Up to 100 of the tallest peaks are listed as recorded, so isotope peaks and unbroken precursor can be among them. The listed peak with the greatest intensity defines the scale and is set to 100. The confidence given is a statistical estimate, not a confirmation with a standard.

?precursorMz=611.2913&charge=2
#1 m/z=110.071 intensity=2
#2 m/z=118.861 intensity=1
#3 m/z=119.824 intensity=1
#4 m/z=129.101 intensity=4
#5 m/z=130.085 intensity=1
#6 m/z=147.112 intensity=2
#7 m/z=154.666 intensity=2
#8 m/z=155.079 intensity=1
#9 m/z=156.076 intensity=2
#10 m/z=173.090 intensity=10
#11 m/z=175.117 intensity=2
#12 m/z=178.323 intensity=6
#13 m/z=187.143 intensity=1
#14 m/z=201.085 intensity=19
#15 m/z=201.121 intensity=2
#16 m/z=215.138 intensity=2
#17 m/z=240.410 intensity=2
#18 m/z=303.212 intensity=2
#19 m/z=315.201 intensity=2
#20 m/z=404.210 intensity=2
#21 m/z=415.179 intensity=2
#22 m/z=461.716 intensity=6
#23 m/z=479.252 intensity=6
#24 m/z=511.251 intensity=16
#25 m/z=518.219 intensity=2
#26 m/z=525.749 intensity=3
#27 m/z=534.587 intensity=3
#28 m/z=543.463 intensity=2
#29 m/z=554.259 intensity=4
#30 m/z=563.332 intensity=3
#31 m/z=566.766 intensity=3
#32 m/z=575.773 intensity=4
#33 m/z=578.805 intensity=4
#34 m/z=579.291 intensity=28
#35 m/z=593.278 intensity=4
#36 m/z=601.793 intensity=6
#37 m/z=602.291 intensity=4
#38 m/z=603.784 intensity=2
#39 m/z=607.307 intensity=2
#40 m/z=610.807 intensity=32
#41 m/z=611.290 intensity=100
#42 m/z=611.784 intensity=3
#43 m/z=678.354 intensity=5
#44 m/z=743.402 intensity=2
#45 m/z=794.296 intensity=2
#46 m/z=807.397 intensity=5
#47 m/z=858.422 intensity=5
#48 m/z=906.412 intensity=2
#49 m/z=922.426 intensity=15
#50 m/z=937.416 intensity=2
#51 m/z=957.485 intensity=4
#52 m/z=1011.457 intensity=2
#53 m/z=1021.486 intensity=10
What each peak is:
| m/z | ion |
|---|---|
| 147.11 | y1 |
| 303.21 | y2 |
| 563.33 | y4 |
| 678.35 | y5 |
| 807.40 | y6 |
| 922.43 | y7 |
| 461.72 | y7^2 |
| 1021.49 | y8 |
| 511.25 | y8^2 |
| 575.77 | y9^2 |
| 201.09 | b2 |
| 415.18 | b4 |
| 129.10 | y1-18 |
| 130.09 | y1-17 |
| 743.40 | y6-64 |
| 858.42 | y7-64 |
| 479.25 | y8-64^2 |
| 566.77 | y9-18^2 |
| 173.09 | a2 |
| 579.29 | precursor-64^2 |
| 611.29 | precursor^2 |
Match: AEVDEDLM[Oxidation]RK (very high, 99%)
PTMs: oxidation on M8; Calculated mass: 1220.5707 Da; Matched intensity: 69%; Cleavages seen: 8 of 9; Neutral mass: 1220.568 Da; Peptide ends: one end was not made by the enzyme; Residues whose order the peaks leave open: L7-M8

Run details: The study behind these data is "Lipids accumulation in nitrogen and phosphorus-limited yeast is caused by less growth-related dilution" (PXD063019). Organisms in this study: Yarrowia lipolytica and Rhodotorula toruloides. The protein sample was treated with trypsin for digestion. Spectra were acquired by HCD fragmentation.